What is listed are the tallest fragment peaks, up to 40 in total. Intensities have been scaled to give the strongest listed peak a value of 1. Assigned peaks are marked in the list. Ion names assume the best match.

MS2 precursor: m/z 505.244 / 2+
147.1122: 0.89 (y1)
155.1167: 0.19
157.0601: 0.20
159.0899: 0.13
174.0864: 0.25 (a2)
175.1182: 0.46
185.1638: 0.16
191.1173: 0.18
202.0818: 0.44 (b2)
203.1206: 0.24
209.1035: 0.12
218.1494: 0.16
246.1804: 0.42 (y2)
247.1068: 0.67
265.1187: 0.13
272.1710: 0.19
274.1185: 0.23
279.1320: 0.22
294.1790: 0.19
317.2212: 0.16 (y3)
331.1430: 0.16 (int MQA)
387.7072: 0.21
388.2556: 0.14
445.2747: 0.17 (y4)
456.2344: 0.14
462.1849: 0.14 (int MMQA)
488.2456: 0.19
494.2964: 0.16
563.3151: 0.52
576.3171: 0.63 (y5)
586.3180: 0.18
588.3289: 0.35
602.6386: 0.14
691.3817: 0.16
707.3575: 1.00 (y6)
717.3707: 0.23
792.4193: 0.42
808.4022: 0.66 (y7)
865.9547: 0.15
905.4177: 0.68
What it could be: {"NSTMMQAVK": 0.99}
Theoretical neutral mass: 1008.4732 Da
Matched intensity: 41%
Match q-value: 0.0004
Protein: mRNA-decapping enzyme 1A (DCP1A, Q9NPI6)
Position in protein: 338-346
Observed mass: 1008.473 Da
Residues the ladder does not order: N1-S2

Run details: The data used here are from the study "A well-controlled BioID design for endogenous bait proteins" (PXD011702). The sample originates from Homo sapiens. Conditions of this sample: strain: HCT116; material: cells; treatment: doxorubicin and biotin; dose: doxorubicin 1 µM; biotin 50 µM; time: 24 h; medium: McCoy's 5A with dialyzed FBS; extract: streptavidin enrichment of biotinylated proteins. Enzyme used for proteolysis: trypsin. Spectra were acquired on Q Exactive. Note that fragments of known charge are reported as if singly charged.